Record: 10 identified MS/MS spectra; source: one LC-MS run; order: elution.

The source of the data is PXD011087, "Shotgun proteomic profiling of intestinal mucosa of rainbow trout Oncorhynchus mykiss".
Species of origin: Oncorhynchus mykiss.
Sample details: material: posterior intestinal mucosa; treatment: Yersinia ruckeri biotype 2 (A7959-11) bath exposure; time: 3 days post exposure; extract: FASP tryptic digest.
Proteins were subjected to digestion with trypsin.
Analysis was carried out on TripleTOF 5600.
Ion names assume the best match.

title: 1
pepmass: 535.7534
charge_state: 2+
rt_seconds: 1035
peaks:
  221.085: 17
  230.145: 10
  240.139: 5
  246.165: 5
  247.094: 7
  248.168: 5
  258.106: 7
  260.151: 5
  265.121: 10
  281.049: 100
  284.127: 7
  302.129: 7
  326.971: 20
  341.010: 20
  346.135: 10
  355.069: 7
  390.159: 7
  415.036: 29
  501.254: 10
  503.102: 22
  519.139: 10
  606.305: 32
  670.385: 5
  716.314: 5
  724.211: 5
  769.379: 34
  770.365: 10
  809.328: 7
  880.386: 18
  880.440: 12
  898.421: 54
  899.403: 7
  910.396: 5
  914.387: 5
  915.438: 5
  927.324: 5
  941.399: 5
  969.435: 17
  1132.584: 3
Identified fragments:
y6	606.305
y7 +Y	769.379
y8 +E	898.421
y9 +A	969.435
b3 +TAE	302.129
y2-H2O	230.145
y8-H2O	880.386
b3-H2O	284.127
internal AAD	258.106
Candidates, best first: {"TAEYAADTTK": "90%"}
Monoisotopic mass: 1069.4928 Da | Mass error: -0.5 ppm | Bond coverage: 4 of 9

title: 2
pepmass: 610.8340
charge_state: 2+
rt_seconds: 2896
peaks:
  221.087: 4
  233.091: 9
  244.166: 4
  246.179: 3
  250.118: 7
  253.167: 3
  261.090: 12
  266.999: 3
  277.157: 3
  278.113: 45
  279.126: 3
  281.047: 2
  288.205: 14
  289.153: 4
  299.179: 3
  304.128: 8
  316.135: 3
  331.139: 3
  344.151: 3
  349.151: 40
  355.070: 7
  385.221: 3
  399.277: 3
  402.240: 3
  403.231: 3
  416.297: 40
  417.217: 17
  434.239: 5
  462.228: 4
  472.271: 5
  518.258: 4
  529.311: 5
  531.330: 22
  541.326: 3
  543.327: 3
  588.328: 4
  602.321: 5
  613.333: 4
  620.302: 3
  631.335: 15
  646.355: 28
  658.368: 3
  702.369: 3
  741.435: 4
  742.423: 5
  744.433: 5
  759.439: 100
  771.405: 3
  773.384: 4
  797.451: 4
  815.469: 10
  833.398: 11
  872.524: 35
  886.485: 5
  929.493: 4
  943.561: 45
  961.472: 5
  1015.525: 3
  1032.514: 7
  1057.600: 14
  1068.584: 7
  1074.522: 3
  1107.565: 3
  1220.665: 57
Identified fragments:
y3 +LRK	416.297
y4 +D	531.330
y5 +D	646.355
y6 +L	759.439
y7 +I	872.524
y8 +A	943.561
y9 +N	1057.600
y9^2	529.311
b2 +YN	278.113
b3 +A	349.151
b4 +I	462.228
y3-NH3	399.277
y6-H2O	741.435
y6-NH3	742.423
b2-NH3	261.090
b3-H2O	331.139
a2	250.118
a4	434.239
prec-NH3^2	602.321
prec	1220.665
internal DLR	385.221
Candidates, best first: {"YNAILDDLRK": "99%"}
Monoisotopic mass: 1219.6561 Da | Mass error: -2.2 ppm | Bond coverage: 7 of 9

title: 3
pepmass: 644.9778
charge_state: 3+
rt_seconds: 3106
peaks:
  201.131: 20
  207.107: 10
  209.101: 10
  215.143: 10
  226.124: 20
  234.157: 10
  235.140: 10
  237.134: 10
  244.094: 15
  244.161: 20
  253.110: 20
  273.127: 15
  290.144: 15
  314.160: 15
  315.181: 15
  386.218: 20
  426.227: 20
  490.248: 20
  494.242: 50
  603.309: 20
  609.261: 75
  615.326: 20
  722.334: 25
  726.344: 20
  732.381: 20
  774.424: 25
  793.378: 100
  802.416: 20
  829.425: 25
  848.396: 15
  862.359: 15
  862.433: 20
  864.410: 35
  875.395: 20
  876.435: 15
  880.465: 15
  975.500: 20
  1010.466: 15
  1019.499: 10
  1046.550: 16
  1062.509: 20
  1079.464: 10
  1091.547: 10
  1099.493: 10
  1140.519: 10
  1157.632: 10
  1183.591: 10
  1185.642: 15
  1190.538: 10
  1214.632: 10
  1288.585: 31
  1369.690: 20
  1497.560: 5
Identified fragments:
y2 +DR	290.144
y4 +GF	494.242
y5 +D	609.261
y6 +L	722.334
y7 +A	793.378
y8 +A	864.410
b2 +KW	315.181
b6	726.344
b10	1140.519
y11-NH3	1190.538
Candidates, best first: {"KWENPAQNTAALDGFDR": "99%"}
Monoisotopic mass: 1931.9126 Da | Mass error: -0.5 ppm | Bond coverage: 8 of 16

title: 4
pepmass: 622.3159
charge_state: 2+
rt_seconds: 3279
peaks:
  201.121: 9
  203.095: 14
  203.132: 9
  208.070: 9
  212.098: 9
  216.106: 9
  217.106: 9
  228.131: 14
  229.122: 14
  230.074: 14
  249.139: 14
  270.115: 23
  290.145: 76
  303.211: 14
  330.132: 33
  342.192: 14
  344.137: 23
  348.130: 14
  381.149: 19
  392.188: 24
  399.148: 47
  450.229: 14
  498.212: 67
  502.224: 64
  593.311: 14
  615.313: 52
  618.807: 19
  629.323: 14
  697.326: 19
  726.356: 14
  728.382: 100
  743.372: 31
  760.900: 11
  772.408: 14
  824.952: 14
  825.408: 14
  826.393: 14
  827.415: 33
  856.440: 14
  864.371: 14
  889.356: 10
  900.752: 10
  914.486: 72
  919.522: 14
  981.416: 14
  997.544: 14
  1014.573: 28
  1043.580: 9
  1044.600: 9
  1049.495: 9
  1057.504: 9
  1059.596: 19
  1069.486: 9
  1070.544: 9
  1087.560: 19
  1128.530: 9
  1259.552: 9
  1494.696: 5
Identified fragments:
y2 +DR	290.145
y4 +PD	502.224
y5 +I	615.313
y6 +L	728.382
y8 +SV	914.486
b3 +(ac)-SAE	330.132
b6 +SVL	629.323
b10	1069.486
b4-H2O	399.148
b5-H2O	498.212
Candidates, best first: {"(ac)-SAESVLIPDDR": "99%"}
Monoisotopic mass: 1242.6092 Da | Mass error: +6.5 ppm | Bond coverage: 6 of 10 | From protein: StAR related lipid transfer domain containing 10 (STARD10, A0A8K9UXC5)

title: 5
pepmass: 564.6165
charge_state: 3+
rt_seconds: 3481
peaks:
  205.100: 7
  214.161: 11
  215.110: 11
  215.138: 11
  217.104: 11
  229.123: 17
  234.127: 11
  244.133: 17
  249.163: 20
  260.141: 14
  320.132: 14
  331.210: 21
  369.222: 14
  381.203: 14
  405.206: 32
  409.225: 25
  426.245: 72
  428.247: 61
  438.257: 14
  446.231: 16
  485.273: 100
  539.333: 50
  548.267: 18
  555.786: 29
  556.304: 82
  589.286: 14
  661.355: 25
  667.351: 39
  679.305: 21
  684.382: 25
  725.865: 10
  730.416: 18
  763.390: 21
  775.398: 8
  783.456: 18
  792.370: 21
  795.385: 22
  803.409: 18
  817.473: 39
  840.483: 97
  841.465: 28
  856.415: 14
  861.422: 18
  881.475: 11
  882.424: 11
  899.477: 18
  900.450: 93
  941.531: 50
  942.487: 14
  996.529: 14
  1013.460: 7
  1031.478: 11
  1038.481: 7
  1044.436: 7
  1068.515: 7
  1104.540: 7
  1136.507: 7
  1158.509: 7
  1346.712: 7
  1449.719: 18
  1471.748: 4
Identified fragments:
y4	428.247
y5 +G	485.273
y6 +A	556.304
y9 +SEQ	900.450
y10 +M	1031.478
b6	661.355
b10	1136.507
y7-NH3	667.351
y8-H2O	795.385
y9-H2O	882.424
y10-H2O	1013.460
b8-H2O	861.422
Candidates, best first: {"IGIVDYMSEQAGPPSK": "90%"}
Monoisotopic mass: 1690.8236 Da | Mass error: +2.4 ppm | Bond coverage: 5 of 15

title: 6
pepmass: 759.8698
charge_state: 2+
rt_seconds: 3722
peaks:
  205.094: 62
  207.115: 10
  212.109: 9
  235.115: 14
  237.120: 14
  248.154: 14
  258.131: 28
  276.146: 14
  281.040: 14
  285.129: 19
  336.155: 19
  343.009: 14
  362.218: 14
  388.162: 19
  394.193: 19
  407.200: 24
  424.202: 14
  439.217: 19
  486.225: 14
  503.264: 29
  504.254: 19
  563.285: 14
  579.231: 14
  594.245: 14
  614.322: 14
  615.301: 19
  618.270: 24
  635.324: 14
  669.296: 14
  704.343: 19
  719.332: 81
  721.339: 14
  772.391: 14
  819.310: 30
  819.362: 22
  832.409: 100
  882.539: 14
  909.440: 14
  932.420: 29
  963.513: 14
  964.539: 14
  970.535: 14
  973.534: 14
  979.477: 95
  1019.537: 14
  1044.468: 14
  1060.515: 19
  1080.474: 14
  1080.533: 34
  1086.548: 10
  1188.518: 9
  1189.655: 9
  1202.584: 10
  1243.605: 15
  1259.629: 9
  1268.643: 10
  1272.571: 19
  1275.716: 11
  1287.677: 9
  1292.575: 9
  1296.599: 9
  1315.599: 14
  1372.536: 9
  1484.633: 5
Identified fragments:
y4	503.264
y6 +TD	719.332
y7 +I	832.409
y8 +F	979.477
y9 +T	1080.533
y10 +Y	1243.605
b2 +GF	205.094
y4-NH3	486.225
y11-H2O	1296.599
b6-H2O	669.296
internal AYT	336.155
Candidates, best first: {"GFAYTFITDEQAR": "99%"}
Monoisotopic mass: 1517.7151 Da | Mass error: +6.6 ppm | Bond coverage: 7 of 12

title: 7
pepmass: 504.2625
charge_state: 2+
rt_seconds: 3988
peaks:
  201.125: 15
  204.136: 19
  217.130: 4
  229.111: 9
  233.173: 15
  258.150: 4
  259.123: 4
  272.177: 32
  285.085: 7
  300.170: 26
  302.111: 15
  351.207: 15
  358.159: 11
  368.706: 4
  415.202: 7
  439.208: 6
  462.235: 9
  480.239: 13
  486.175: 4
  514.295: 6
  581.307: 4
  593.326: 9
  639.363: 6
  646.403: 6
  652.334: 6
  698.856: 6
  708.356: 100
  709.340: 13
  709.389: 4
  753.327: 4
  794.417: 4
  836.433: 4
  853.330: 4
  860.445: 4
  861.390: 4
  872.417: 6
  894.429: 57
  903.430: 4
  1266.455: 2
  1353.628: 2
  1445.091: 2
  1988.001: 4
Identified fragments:
y2 +GK	204.136
y3 +F	351.207
y4 +E	480.239
y5 +L	593.326
y6 +D	708.356
y7 +W	894.429
b2 +LW	300.170
b3 +D	415.202
y4-H2O	462.235
y7-NH3^2	439.208
a2	272.177
internal WD	302.111
internal DLE	358.159
Candidates, best first: {"LWDLEFGK": "99%"}
Monoisotopic mass: 1006.5124 Da | Mass error: -1.9 ppm | Bond coverage: 6 of 7

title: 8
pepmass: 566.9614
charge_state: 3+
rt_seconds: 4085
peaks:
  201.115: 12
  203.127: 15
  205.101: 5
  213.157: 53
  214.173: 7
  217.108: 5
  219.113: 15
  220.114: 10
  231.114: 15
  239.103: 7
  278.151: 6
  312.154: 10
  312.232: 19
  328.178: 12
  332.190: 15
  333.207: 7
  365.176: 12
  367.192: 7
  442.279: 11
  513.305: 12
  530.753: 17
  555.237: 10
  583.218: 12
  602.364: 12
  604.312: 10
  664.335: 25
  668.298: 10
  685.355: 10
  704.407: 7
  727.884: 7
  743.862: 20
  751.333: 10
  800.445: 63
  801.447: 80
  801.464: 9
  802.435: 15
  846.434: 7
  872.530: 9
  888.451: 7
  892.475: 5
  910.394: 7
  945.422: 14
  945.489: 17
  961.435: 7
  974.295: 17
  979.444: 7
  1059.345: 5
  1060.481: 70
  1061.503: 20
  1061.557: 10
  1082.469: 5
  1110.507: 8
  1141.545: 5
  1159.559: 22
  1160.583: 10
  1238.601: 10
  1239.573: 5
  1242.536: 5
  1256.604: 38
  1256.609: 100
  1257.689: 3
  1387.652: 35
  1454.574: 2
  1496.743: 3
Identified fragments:
y2 +MK	278.151
y7	888.451
y9 +DG	1060.481
y9^2	530.753
y10 +V	1159.559
y11 +P	1256.609
y12 +M	1387.652
y13^2 +V	743.862
b2 +VL	213.157
b3 +V	312.232
y10-H2O	1141.545
y11-H2O	1238.601
y11-NH3	1239.573
internal PVD	312.154
Candidates, best first: {"VLVMPVDGSHWLSMK": "99%"}
Monoisotopic mass: 1697.8633 Da | Mass error: -0.6 ppm | Bond coverage: 7 of 14

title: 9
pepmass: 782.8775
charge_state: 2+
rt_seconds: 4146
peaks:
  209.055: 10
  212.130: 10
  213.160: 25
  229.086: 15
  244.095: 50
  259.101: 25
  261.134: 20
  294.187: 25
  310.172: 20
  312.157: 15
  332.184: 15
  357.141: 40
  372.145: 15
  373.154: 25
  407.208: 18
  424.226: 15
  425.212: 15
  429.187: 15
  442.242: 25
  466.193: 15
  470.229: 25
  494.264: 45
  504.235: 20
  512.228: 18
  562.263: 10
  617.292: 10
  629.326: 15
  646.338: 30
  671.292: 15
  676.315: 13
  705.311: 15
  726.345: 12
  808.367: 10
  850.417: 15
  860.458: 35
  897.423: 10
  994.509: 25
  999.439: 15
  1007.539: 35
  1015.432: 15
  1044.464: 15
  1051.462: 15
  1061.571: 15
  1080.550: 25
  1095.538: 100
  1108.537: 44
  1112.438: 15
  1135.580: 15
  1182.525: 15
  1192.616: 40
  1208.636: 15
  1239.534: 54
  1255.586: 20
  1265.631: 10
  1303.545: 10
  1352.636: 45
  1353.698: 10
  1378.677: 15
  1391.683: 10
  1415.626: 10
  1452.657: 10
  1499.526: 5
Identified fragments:
y5	646.338
y7 +TL	860.458
y8 +F	1007.539
y9 +Q	1135.580
y10 +G	1192.616
y11 +W	1378.677
b3 +GEW	373.154
b6 +GQF	705.311
y4-H2O	442.242
Candidates, best first: {"GEWGQFTLWQQGK": "99%"}
Monoisotopic mass: 1563.7470 Da | Mass error: -4.2 ppm | Bond coverage: 6 of 12

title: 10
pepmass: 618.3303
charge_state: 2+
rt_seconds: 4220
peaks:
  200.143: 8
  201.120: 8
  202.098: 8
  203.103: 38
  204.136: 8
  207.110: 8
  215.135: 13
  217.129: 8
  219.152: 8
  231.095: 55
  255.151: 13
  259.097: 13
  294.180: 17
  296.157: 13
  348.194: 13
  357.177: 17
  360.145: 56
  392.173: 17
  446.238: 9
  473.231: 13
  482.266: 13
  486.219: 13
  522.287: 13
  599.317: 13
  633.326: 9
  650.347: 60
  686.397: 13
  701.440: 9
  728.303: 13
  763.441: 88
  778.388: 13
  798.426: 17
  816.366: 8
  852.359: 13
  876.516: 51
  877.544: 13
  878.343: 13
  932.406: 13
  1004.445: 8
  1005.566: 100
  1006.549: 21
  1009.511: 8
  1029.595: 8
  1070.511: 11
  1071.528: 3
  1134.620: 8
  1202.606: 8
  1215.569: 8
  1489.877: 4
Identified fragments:
y2 +FK	294.180
y4 +DL	522.287
y5 +Q	650.347
y6 +I	763.441
y7 +I	876.516
y8 +E	1005.566
y9 +E	1134.620
b2 +TE	231.095
b3 +E	360.145
b4 +I	473.231
y5-NH3	633.326
b9-H2O	1071.528
a2	203.103
internal IQD	357.177
Candidates, best first: {"TEEIIQDLFK": "99%"}
Monoisotopic mass: 1234.6445 Da | Mass error: +1.2 ppm | Bond coverage: 7 of 9